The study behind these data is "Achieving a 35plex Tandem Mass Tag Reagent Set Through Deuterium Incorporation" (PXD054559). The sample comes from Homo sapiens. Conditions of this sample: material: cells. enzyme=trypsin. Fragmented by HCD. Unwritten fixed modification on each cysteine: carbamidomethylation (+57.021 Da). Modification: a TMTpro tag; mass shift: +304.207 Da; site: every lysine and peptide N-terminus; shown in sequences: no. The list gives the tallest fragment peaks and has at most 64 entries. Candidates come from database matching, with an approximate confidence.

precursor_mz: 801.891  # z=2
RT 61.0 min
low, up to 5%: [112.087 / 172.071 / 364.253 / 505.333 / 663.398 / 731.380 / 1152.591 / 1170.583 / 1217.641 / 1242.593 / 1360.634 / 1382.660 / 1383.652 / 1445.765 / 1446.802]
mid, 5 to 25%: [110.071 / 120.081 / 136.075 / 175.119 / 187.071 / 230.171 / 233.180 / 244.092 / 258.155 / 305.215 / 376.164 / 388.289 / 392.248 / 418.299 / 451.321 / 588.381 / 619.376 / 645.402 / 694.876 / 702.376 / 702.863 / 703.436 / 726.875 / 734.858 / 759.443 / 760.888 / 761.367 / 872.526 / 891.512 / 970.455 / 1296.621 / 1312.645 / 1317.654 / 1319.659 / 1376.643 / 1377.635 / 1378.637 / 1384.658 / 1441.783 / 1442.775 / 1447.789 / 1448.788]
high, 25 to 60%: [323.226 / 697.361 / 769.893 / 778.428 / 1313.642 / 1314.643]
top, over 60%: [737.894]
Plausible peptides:
1) SLGTDLM[Oxidation]NEM[Oxidation]R (90%)
Mods: oxidation on M7 and oxidation on M10
Monoisotopic mass: 1601.7714 Da
Protein match: Integrin beta-1 (ITGB1, P05556)
Residues: 164-174
Measured neutral mass: 1601.767 Da
Order taken from the database: G3-T4, M7-N8, E9-M10
Fragment annotation:
175.119	y1
392.248	b1
505.333	b2
663.398	b4
778.428	b5
891.512	b6
1152.591	b8
258.155	y2-CH4SO
761.367	y6-CH4SO
1217.641	b9-CH4SO
364.253	a1
769.893	p-CH4SO^2
112.087	Imm-R-NH3
305.215	intact tag